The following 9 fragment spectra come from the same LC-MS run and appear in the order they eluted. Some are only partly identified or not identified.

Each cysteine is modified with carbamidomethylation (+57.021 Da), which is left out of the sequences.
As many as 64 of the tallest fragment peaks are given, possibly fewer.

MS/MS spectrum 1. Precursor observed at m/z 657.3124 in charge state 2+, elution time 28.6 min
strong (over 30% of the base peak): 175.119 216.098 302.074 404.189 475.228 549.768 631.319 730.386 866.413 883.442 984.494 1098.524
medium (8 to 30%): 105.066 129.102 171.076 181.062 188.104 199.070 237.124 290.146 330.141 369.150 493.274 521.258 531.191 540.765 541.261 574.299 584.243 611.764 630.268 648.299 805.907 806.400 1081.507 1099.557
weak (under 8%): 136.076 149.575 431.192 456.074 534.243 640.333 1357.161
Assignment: no reliable match

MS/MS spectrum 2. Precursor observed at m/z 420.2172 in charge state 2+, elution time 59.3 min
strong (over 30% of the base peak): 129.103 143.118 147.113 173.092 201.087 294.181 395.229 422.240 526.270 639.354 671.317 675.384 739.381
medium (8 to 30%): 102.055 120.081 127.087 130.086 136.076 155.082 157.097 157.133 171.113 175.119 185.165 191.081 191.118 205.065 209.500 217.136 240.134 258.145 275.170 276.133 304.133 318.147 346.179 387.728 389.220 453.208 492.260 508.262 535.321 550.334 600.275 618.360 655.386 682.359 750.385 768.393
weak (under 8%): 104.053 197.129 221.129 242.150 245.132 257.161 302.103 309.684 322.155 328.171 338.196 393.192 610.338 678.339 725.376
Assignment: AEIMTFK
Match confidence: probable, 90%
Modified residues: none
Chemical formula: C38H62N8O11S
Share of listed intensity explained: 45%
Residues the ladder does not order: none
Fragment annotation: 102.055 (E immonium) | 104.053 (M immonium) | 120.081 (F immonium) | 129.103 (y1-H2O) | 130.086 (y1-NH3) | 147.113 (y1) | 173.092 (a2) | 201.087 (b2) | 294.181 (y2) | 328.171 (int. IMT-H2O) | 346.179 (int. IMT) | 395.229 (y3) | 508.262 (y4-H2O) | 526.270 (y4) | 639.354 (y5) | 750.385 (y6-H2O) | 768.393 (y6)
Probable co-eluting peptide: VGM(ox)IFQK (2+), giving 157.097 (b2) | 275.170 (y2) | 304.133 (b3) | 422.240 (y3) | 535.321 (y4) | 682.359 (y5) | 739.381 (y6)

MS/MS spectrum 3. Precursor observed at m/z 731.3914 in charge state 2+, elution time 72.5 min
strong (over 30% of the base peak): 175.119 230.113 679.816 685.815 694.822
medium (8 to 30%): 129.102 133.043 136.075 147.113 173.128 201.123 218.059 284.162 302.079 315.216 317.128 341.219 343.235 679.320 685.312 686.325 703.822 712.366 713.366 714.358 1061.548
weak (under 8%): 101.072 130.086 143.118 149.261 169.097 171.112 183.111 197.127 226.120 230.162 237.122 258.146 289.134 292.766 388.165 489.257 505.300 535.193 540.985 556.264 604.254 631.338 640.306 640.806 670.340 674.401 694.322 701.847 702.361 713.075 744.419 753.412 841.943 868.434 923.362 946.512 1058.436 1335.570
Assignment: LSTVDTTIENLQK
Match confidence: probable, 90%
Modified residues: none
Chemical formula: C62H108N16O24
Share of listed intensity explained: 17%
Residues the ladder does not order: L1-S2, T3-V4, E9-Q12
Fragment annotation: 101.072 (Q immonium) | 129.102 (y1-H2O) | 130.086 (y1-NH3) | 147.113 (y1) | 173.128 (a2) | 183.111 (b2-H2O) | 201.123 (b2) | 258.146 (y2-NH3) | 284.162 (b3-H2O) | 631.338 (y5) | 744.419 (y6) | 946.512 (y8) | 1061.548 (y9)

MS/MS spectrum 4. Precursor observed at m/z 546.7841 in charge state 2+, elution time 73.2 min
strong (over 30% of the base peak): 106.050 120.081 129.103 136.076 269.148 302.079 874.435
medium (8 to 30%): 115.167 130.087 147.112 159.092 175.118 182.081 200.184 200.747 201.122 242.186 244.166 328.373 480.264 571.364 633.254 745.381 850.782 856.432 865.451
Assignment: not identified

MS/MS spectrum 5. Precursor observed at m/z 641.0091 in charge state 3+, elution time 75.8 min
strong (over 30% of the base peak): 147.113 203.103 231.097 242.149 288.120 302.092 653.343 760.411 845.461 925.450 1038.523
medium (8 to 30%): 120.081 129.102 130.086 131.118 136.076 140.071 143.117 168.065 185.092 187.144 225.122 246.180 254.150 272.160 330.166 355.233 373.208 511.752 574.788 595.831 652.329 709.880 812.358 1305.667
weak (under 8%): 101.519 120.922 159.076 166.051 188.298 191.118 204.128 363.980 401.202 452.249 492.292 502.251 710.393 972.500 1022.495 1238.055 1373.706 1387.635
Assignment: no reliable match

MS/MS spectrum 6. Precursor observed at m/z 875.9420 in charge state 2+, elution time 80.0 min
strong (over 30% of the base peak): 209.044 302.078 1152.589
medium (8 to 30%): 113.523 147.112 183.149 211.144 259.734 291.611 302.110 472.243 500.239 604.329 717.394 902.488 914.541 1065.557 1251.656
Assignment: SSDPIVSYGQLDQTIK
Match confidence: probable, 90%
Modified residues: none
Chemical formula: C76H123N19O28
Share of listed intensity explained: 52%
Residues the ladder does not order: S1-I5, G9-L11, D12-I15
Fragment annotation: 147.112 (y1) | 183.149 (int. PI-CO) | 211.144 (int. PI) | 472.243 (a5) | 500.239 (b5) | 604.329 (y5) | 902.488 (y8) | 1065.557 (y9) | 1152.589 (y10) | 1251.656 (y11)

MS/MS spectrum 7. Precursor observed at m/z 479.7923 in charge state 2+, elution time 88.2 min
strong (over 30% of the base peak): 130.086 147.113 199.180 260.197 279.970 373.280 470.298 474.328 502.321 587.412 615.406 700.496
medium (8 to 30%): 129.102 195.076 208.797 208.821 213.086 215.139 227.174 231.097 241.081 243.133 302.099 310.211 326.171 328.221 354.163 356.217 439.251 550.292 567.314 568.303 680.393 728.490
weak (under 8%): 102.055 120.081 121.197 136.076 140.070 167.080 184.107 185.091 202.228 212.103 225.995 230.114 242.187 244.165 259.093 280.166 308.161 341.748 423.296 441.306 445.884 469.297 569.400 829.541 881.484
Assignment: EELLTLIK
Match confidence: secure, 99%
Modified residues: none
Chemical formula: C44H79N9O14
Share of listed intensity explained: 59%
Residues the ladder does not order: none
Fragment annotation: 102.055 (a1) | 129.102 (y1-H2O) | 130.086 (y1-NH3) | 147.113 (y1) | 199.180 (int. LL-CO) | 215.139 (int. LT) | 227.174 (int. LL) | 231.097 (a2) | 241.081 (b2-H2O) | 242.187 (y2-H2O) | 243.133 (int. EL) | 259.093 (b2) | 260.197 (y2) | 310.211 (int. LLT-H2O) | 328.221 (int. LLT) | 341.748 (y6-H2O++) | 354.163 (b3-H2O) | 356.217 (int. ELL) | 373.280 (y3) | 441.306 (int. LLTL) | 474.328 (y4) | 568.303 (b5-H2O) | 569.400 (y5-H2O) | 587.412 (y5) | 700.496 (y6) | 829.541 (y7)

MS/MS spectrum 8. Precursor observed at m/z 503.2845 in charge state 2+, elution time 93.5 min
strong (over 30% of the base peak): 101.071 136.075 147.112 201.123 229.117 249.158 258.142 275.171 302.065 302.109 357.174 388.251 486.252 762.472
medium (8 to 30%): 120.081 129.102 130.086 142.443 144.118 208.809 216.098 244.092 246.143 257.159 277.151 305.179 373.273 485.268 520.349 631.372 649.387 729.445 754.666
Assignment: NELEFLLK
Match confidence: favoured, 80%
Fragment annotation: 120.081 (F immonium) | 129.102 (y1-H2O) | 130.086 (y1-NH3) | 147.112 (y1) | 216.098 (a2) | 244.092 (b2) | 357.174 (b3) | 520.349 (y4) | 631.372 (y5-H2O) | 649.387 (y5) | 762.472 (y6)

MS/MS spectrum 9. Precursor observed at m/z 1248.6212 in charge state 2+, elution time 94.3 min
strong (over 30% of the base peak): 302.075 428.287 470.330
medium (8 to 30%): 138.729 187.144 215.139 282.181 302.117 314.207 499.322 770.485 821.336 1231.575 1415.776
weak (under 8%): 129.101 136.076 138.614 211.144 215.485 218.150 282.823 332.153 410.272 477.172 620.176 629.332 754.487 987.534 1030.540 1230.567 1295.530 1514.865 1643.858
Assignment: VSVDSDSYEVSQDTTLSNVPLLK
Match confidence: uncertain, 60%
Fragment annotation: 129.101 (y1-H2O) | 136.076 (Y immonium) | 470.330 (y4) | 770.485 (y7) | 1415.776 (y13) | 1514.865 (y14) | 1643.858 (y15)

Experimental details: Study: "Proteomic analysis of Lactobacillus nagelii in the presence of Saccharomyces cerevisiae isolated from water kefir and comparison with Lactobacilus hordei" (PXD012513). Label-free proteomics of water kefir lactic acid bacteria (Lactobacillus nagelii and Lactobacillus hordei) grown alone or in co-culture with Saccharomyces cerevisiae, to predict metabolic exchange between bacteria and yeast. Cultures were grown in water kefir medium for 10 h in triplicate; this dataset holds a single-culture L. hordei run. The sample: organism: Liquorilactobacillus hordei; strain: TMW 1.1822; material: whole culture cells; treatment: none (single culture); time: 10 hour; medium: water kefir medium. The digestion used trypsin. Fragmentation: HCD; instrument: Q Exactive HF.